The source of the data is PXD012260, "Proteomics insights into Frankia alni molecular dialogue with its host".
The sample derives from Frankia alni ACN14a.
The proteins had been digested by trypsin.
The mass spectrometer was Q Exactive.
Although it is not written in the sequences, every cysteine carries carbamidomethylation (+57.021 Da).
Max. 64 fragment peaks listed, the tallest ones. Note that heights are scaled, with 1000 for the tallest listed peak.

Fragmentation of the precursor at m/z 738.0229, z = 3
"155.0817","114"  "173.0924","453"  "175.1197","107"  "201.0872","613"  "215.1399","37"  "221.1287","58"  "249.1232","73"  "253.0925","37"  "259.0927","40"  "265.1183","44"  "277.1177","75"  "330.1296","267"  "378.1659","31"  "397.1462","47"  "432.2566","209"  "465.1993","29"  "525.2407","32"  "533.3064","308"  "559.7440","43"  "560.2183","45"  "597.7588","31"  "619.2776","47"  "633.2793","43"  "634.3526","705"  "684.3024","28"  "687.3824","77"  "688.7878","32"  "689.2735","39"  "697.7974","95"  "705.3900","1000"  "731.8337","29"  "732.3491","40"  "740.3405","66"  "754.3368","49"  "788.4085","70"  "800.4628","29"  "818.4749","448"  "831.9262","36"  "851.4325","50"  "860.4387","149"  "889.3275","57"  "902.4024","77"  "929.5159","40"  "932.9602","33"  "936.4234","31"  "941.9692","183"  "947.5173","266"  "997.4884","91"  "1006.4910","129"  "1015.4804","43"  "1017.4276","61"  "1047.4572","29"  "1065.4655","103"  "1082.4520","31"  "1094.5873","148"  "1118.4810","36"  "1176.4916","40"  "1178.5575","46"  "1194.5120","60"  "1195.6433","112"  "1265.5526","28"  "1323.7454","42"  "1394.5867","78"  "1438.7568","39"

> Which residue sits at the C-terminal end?
Arginine (R)

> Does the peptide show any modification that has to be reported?
The answer is no.

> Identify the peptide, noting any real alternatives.
AEEYGSHDKTFEIATTGTVR
Assignment confidence: 0.99

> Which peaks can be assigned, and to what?
y7 at 705.3900 | y6 at 634.3526 | b2 at 201.0872 | a2 at 173.0924 | y8 at 818.4749 | y5 at 533.3064 | b3 at 330.1296 | y9 at 947.5173 | y4 at 432.2566 | y17^2+ at 941.9692 | y16^2+ at 860.4387 | y10 at 1094.5873 | y18^2+ at 1006.4910 | y11 at 1195.6433 | y1 at 175.1197 | b12^2+ at 697.7974 | y18-H2O^2+ at 997.4884 | b12 at 1394.5867 | y7-H2O at 687.3824 | internal-FE at 277.1177 | internal-TF at 249.1232 | y14^2+ at 788.4085 | b9 at 1017.4276 | internal-TF-CO at 221.1287 | b8 at 889.3275 | y16-H2O^2+ at 851.4325 | b13^2+ at 754.3368 | internal-GSHD at 397.1462 | b11^2+ at 633.2793 | b10^2+ at 559.7440 | parent-NH3^3+ at 732.3491 | internal-EE at 259.0927 | y13 at 1438.7568 | internal-HD at 253.0925 | y15^2+ at 831.9262 | b10 at 1118.4810 | y17-H2O^2+ at 932.9602 | b12-H2O^2+ at 688.7878 | internal-TFE at 378.1659 | y8-H2O at 800.4628 | b11 at 1265.5526

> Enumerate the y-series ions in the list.
y1, y4, y5, y6, y7, y8, y9, y10, y11, y13, y14, y15, y16, y17 and y18.

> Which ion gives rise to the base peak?
You are looking at y7 at m/z 705.3900, which corresponds to the last 7 residues (ATTGTVR), charge 1+.

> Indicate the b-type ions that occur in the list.
b2, b3, b8, b9, b10, b11, b12 and b13.